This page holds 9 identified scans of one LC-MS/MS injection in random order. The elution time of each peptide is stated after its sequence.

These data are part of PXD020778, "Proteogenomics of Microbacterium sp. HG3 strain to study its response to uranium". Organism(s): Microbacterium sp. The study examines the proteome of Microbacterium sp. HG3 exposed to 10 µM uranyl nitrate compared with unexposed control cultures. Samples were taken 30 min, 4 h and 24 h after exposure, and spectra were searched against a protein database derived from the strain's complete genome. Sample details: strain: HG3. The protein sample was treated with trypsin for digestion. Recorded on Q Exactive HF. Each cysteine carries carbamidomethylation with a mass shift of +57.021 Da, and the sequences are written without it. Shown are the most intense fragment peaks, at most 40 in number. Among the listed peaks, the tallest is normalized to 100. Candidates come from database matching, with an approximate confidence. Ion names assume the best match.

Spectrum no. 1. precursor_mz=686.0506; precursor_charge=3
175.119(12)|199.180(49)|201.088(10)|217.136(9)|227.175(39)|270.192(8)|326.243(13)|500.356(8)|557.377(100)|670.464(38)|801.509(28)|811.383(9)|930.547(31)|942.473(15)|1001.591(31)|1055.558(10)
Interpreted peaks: 175.119 [y1], 500.356 [y4], 557.377 [y5], 670.464 [y6], 801.509 [y7], 930.547 [y8], 1001.591 [y9], 227.175 [b2], 326.243 [b3], 942.473 [b9], 1055.558 [b10], 270.192 [y2-18], 199.180 [a2], 201.088 [int. AE]
First choice: ILVVDDDTALAEMIGIVLR
Confidence: 99%
RT (min): 149.6

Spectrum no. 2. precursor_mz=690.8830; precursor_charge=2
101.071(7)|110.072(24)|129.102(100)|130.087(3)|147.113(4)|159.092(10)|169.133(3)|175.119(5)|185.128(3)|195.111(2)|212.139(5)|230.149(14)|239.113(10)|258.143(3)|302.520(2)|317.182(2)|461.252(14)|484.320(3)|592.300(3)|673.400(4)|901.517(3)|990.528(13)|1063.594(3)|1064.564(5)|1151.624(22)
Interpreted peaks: 147.113 [y1], 461.252 [y3], 673.400 [y5], 901.517 [y7], 1064.564 [y8], 1151.624 [y9], 230.149 [b2], 317.182 [b3], 129.102 [y1-18], 130.087 [y1-17], 258.143 [y2-17], 212.139 [b2-18], 101.071 [imm Q], 159.092 [imm W]
First choice: TKSYEVLVWQK
Confidence: 99%
RT (min): 47.1

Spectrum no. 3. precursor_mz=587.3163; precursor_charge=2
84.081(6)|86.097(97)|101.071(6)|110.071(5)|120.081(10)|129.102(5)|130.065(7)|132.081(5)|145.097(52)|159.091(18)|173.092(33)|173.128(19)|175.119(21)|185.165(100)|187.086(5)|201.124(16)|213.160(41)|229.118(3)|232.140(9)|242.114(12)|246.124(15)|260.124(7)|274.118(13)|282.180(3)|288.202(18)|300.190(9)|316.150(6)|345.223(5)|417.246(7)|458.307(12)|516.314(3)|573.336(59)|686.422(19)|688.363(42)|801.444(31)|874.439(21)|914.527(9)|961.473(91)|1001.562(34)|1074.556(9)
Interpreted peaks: 175.119 [y1], 288.202 [y2], 417.246 [y3], 516.314 [y4], 573.336 [y5], 688.363 [y6], 874.439 [y7], 961.473 [y8], 1074.556 [y9], 213.160 [b2], 300.190 [b3], 282.180 [b3-18], 185.165 [a2], 173.128 [int. LS-28], 201.124 [int. LS], 229.118 [int. VE], 246.124 [int. SW-28], 274.118 [int. SW], 86.097 [imm L/I], 159.091 [imm W]
First choice: VLSWDGVELR
Confidence: 99%
RT (min): 76.9

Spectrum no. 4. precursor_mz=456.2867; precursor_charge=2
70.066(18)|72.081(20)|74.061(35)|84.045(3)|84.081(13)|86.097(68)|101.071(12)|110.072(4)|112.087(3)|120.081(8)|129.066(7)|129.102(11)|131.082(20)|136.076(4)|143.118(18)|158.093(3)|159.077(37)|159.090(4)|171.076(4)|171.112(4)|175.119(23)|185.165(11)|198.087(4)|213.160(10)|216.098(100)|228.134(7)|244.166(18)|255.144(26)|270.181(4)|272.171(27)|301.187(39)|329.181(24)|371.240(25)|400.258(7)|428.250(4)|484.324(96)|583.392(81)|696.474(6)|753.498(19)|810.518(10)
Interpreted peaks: 175.119 [y1], 272.171 [y2], 371.240 [y3], 484.324 [y4], 583.392 [y5], 696.474 [y6], 753.498 [y7], 810.518 [y8], 159.077 [b2], 216.098 [b3], 329.181 [b4], 428.250 [b5], 158.093 [y1-17], 255.144 [y2-17], 198.087 [b3-18], 74.061 [a1], 131.082 [a2], 301.187 [a4], 400.258 [a5], 143.118 [int. GL-28], 171.112 [int. GL], 185.165 [int. LV-28], 213.160 [int. LV], 228.134 [int. GGL], 270.181 [int. GLV], 70.066 [imm P], 72.081 [imm V], 86.097 [imm L/I], 112.087 [imm R-17]
First choice: TGGLVLVPR
Confidence: 99%
RT (min): 49.0

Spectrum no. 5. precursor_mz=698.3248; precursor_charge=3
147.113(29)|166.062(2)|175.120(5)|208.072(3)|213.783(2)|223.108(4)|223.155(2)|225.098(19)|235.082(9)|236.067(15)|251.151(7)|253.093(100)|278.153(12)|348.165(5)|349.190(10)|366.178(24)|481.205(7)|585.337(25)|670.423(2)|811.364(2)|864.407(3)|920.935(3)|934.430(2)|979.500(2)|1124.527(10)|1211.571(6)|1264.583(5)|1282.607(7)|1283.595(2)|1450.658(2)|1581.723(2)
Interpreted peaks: 147.113 [y1], 278.153 [y2], 349.190 [y3], 1124.527 [y9], 1211.571 [y10], 1282.607 [y11], 920.935 [y17^2], 253.093 [b2], 366.178 [b3], 481.205 [b4], 811.364 [b8], 235.082 [b2-18], 348.165 [b3-18], 225.098 [a2], 223.155 [int. HL-28], 251.151 [int. HL]
First choice: DHLDSGSVASPYRETEAMK
Confidence: 99%
RT (min): 30.5

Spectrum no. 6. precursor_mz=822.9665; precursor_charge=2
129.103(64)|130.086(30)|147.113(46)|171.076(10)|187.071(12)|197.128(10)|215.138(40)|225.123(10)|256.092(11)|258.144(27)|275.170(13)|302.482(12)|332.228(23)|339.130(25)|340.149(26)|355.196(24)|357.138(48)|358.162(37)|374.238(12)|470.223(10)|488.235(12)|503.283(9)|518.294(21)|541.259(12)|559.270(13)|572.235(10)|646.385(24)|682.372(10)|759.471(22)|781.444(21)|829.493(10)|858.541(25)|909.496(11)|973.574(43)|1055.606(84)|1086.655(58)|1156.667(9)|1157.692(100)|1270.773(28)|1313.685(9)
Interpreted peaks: 147.113 [y1], 332.228 [y3], 518.294 [y5], 646.385 [y6], 759.471 [y7], 858.541 [y8], 973.574 [y9], 1086.655 [y10], 1157.692 [y11], 1270.773 [y12], 187.071 [b2], 488.235 [b5], 559.270 [b6], 1313.685 [b13], 129.103 [y1-18], 130.086 [y1-17], 256.092 [b3-18], 357.138 [b4-18], 470.223 [b5-18], 541.259 [b6-18], 197.128 [int. TL-18], 215.138 [int. TL]
First choice: ADSTLALDVLKADGKK
Confidence: 99%
Another precursor seems to contribute: ELDMTPEKVVEVQK (2+), giving 275.170 [y2], 358.162 [b3], 374.238 [y3], 503.283 [y4], 1055.606 [y9]
RT (min): 47.3

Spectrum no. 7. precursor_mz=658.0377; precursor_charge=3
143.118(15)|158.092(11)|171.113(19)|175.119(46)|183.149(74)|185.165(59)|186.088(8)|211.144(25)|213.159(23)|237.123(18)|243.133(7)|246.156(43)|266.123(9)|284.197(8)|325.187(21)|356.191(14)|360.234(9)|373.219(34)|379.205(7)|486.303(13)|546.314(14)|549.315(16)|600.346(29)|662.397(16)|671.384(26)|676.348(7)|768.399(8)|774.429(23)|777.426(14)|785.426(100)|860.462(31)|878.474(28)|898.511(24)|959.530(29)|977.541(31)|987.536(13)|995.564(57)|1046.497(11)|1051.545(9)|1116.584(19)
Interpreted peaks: 175.119 [y1], 373.219 [y3], 486.303 [y4], 600.346 [y5], 671.384 [y6], 785.426 [y7], 898.511 [y8], 995.564 [y9], 171.113 [b2], 284.197 [b3], 549.315 [b6], 662.397 [b7], 777.426 [b8], 878.474 [b9], 977.541 [b10], 158.092 [y1-17], 356.191 [y3-17], 768.399 [y7-17], 860.462 [b9-18], 959.530 [b10-18], 143.118 [a2], 183.149 [int. PI-28], 186.088 [int. NA], 211.144 [int. PI], 266.123 [int. AGH], 325.187 [int. PIN]
First choice: VAIAGHIDTVPINANLPTR
Confidence: 99%
Another precursor seems to contribute: VITNDGGSIENVDIWGKR (3+), giving 213.159 [b2], 360.234 [y3], 546.314 [y4], 774.429 [y6], 987.536 [y8], 1116.584 [y9]
RT (min): 61.6

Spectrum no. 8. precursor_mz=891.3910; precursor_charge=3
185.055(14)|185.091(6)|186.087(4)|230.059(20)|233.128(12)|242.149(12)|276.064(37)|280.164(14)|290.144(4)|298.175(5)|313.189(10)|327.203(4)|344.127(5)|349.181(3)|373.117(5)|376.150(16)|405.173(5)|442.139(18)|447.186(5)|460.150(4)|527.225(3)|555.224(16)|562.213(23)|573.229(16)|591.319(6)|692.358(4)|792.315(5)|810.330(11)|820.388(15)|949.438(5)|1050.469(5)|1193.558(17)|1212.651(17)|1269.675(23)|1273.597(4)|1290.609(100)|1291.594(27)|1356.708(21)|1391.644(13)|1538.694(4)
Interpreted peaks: 349.181 [y3], 591.319 [y5], 820.388 [y8], 949.438 [y9], 1193.558 [y11], 1290.609 [y12], 1391.644 [y13], 1538.694 [y14], 1050.469 [y19^2], 276.064 [b2], 373.117 [b3], 460.150 [b4], 573.229 [b5], 1273.597 [y12-17], 442.139 [b4-18], 555.224 [b5-18], 185.091 [int. PS], 280.164 [int. PSL-18], 298.175 [int. PSL], 376.150 [int. PYD], 447.186 [int. PYDA], 562.213 [int. PYDAD]
First choice: CDPSLPYDADFTPPFEGGDNKSSR
Confidence: 99%
RT (min): 76.0

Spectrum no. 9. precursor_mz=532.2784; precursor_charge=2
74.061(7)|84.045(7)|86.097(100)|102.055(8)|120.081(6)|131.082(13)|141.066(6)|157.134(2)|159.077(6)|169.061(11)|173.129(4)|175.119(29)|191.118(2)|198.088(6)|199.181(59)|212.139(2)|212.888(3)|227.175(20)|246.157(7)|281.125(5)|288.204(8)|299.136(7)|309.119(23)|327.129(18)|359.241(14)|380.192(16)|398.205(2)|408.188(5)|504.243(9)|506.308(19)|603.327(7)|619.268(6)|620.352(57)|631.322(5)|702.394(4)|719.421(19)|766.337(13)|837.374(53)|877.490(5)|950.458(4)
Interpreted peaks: 175.119 [y1], 288.204 [y2], 359.241 [y3], 506.308 [y4], 620.352 [y5], 719.421 [y6], 877.490 [y8], 603.327 [y5-17], 702.394 [y6-17], 169.061 [b2-18], 327.129 [b4-18], 102.055 [a1], 159.077 [a2], 74.061 [imm T], 84.045 [imm E-18], 86.097 [imm L/I], 120.081 [imm F]
First choice: EGGTVNFAIR
Confidence: 99%
Another precursor seems to contribute: IIAFDEEAR (2+), giving 227.175 [b2], 246.157 [y2], 504.243 [y4], 619.268 [y5], 766.337 [y6], 837.374 [y7], 950.458 [y8]
RT (min): 44.4